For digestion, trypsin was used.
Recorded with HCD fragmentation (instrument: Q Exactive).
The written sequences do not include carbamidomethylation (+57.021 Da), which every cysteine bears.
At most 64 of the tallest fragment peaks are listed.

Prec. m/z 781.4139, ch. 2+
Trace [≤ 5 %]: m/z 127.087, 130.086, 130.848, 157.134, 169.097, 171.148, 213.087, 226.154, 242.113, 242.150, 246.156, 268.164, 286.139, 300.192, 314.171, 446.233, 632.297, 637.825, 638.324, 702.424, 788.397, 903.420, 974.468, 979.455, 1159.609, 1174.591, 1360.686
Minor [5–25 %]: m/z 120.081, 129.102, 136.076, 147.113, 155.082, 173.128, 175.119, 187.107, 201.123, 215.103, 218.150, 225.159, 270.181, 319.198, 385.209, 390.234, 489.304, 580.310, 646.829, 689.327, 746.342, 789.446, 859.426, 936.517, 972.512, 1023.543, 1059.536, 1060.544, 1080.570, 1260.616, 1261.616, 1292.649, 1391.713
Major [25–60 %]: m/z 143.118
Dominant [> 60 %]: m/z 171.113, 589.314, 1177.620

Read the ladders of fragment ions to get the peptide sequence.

Precursor m/z = 781.4139, charge = 2+, neutral mass = 1560.813 Da.

In the y series, reading runs from the C-terminus and begins at water plus a proton (19.018):
y1 147.113: +128.095 = K
y2 218.150: +71.037 = A
y3 319.198: +101.048 = T
y4 390.234: +71.036 = A
y5 489.304: +99.070 = V
y 789.446: +300.142 = tentatively H + Y, or N + W, order unknown
y 936.517: +147.071 = F
y 1023.543: +87.026 = S
y 1080.570: +57.027 = G
y 1177.620: +97.050 = P
y 1292.649: +115.029 = D
y 1391.713: +99.064 = V
MH+ - last y ion: 170.11 = tentatively A + V, or G + L/I, order unknown

b ladder as read from the N-terminus, with a proton (1.007) as the base:
b2 171.113: +170.106 = tentatively A + V, or G + L/I, order unknown
b3 270.181: +99.068 = V
b4 385.209: +115.028 = D

The steps fix (170.106 Da)VDPGSF(300.142 Da)VATAK, where a mass stands for residues that they leave open.

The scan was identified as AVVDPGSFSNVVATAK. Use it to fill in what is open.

170.106 = AV (calculated 170.106)
300.142 = SNV (calculated 300.143)
Total: 1560.815 Da calculated, 1560.813 Da from the precursor.

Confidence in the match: near certain, 99%
Assignments:
147.113 y1
218.150 y2
319.198 y3
390.234 y4
489.304 y5
789.446 y8
936.517 y9
1023.543 y10
1080.570 y11
1177.620 y12
589.314 y12^2+
1292.649 y13
646.829 y13^2+
1391.713 y14
171.113 b2
270.181 b3
385.209 b4
129.102 y1-18
130.086 y1-17
201.123 y2-17
1159.609 y12-18
580.310 y12-18^2+
637.825 y13-18^2+
143.118 a2
127.087 internal PG-28
155.082 internal PG
187.107 internal VD-28
213.087 internal DP
215.103 internal VD
242.113 internal PGS
314.171 internal VVD
120.081 immonium F
638.324 y13-18^2+ isotope